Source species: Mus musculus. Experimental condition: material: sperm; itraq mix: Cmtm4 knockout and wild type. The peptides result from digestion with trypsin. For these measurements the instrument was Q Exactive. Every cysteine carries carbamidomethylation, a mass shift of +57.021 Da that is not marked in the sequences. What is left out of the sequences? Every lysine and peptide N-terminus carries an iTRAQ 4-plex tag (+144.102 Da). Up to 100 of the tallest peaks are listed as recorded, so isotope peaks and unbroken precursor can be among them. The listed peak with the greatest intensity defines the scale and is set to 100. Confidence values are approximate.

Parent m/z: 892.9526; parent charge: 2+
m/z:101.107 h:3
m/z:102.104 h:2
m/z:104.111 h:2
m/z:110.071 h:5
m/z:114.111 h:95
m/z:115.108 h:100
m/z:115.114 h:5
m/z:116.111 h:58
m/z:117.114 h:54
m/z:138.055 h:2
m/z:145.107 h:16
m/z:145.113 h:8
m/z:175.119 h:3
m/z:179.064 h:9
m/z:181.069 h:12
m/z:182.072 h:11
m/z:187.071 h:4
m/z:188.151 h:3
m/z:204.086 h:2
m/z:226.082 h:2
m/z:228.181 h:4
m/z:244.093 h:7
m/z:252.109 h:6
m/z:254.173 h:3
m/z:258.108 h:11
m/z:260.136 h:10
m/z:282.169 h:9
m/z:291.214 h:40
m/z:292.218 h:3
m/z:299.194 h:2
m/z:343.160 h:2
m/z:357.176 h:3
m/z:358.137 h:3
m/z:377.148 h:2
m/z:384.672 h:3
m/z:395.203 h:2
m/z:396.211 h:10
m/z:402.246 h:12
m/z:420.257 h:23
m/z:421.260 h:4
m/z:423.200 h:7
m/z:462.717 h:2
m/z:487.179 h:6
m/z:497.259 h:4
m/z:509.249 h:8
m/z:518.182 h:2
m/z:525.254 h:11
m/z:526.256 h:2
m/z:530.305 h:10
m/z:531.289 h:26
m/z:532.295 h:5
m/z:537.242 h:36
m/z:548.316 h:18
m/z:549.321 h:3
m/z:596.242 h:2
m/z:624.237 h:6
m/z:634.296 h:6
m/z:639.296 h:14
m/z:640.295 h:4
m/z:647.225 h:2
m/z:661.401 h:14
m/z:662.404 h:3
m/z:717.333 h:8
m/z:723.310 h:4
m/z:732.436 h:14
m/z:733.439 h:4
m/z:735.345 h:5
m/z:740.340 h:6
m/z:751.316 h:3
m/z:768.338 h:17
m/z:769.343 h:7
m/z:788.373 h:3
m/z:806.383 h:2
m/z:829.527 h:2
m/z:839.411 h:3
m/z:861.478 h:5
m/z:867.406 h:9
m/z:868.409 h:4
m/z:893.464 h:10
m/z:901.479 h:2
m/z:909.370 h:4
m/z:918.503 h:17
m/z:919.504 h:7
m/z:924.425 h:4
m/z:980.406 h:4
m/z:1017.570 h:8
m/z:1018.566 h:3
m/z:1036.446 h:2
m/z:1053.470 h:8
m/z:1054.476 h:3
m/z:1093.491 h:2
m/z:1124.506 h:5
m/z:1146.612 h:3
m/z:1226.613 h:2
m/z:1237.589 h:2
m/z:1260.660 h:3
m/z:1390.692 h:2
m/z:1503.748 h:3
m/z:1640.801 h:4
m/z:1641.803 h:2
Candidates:
  HNENEVGEAIQEK (confidence 0.99)
PTMs: only the fixed ones | Elemental formula: C69[13C]6H121N21[15N]2O27 | Monoisotopic mass: 1783.8944 Da | Matched intensity: 76% | Cleavages seen: 12 of 12 | Source protein: Aldo-keto reductase family 1 member B7 (Akr1b7, P21300) | Position in protein: 50-62 | Taxon: Mus musculus | Order taken from the database: none
Peaks accounted for: 110.071 = H immonium, 114.111 = reporter ion, 115.108 = reporter ion, 115.114 = reporter ion, 116.111 = reporter ion, 117.114 = reporter ion, 187.071 = int. GE, 226.082 = int. NE-H2O, 244.093 = int. NE, 254.173 = a_1, 258.108 = int. QE, 282.169 = b_1, 291.214 = y_1, 292.218 = y_1 isotope, 343.160 = int. NEV, 357.176 = int. VGEA, 358.137 = int. NEN, 396.211 = b_2, 402.246 = y_2-H2O, 420.257 = y_2, 421.260 = y_2 isotope, 462.717 = b_7 2+, 487.179 = int. NENE, 497.259 = a_3, 525.254 = b_3, 526.256 = b_3 isotope, 530.305 = y_3-H2O, 531.289 = y_3-NH3, 532.295 = y_3-NH3 isotope, 548.316 = y_3, 549.321 = y_3 isotope, 639.296 = b_4, 640.295 = b_4 isotope, 661.401 = y_4, 662.404 = y_4 isotope, 732.436 = y_5, 733.439 = y_5 isotope, 740.340 = a_5, 751.316 = b_5-NH3, 768.338 = b_5, 769.343 = b_5 isotope, 839.411 = a_6, 861.478 = y_6, 867.406 = b_6, 868.409 = b_6 isotope, 901.479 = y_7-NH3, 918.503 = y_7, 919.504 = y_7 isotope, 924.425 = b_7, 1017.570 = y_8, 1018.566 = y_8 isotope, 1036.446 = b_8-NH3, 1053.470 = b_8, 1054.476 = b_8 isotope, 1124.506 = b_9, 1146.612 = y_9, 1237.589 = b_10, 1260.660 = y_10, 1503.748 = y_12